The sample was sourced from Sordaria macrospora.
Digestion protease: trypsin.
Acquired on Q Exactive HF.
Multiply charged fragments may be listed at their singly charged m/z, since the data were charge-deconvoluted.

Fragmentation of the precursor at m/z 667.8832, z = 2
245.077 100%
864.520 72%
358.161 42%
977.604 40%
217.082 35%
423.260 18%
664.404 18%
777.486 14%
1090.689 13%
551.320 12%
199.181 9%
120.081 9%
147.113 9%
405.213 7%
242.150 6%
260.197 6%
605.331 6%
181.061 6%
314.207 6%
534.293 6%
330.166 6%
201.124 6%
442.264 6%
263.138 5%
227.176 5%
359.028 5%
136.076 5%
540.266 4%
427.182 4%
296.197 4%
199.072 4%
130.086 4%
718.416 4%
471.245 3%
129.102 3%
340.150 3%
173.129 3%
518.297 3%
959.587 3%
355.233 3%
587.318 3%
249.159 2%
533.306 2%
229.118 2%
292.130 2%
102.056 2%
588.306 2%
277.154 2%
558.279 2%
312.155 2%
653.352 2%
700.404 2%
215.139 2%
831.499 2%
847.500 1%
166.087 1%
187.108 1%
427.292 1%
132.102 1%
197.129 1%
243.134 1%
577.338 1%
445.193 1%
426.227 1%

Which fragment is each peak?
mz,ion
147.113,y1
260.197,y2
423.260,y3
551.320,y4
664.404,y5
777.486,y6
864.520,y7
977.604,y8
1090.689,y9
245.077,b2
358.161,b3
471.245,b4
558.279,b5
129.102,y1-H2O
130.086,y1-NH3
533.306,y4-H2O
534.293,y4-NH3
847.500,y7-NH3
959.587,y8-H2O
340.150,b3-H2O
540.266,b5-H2O
653.352,b6-H2O
217.082,a2
330.166,a3
173.129,int(LS-CO)
199.181,int(LL-CO)
201.124,int(LS)
215.139,int(EL-CO)
227.176,int(LL)
242.150,int(LQ)
243.134,int(EL)
249.159,int(YL-CO)
277.154,int(YL)
292.130,int(QY)
296.197,int(LLS-H2O)
314.207,int(LLS)
355.233,int(LLQ)
405.213,int(LQY)
427.292,int(LLSL)
442.264,int(SLLQ)
518.297,int(LLQY)
102.056,Imm-E
136.076,Imm-Y

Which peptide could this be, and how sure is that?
{"DELLSLLQYLK": "99%"}

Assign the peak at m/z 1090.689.
You are looking at y9 at m/z 1090.689, which corresponds to the last 9 residues (LLSLLQYLK), charge 1+.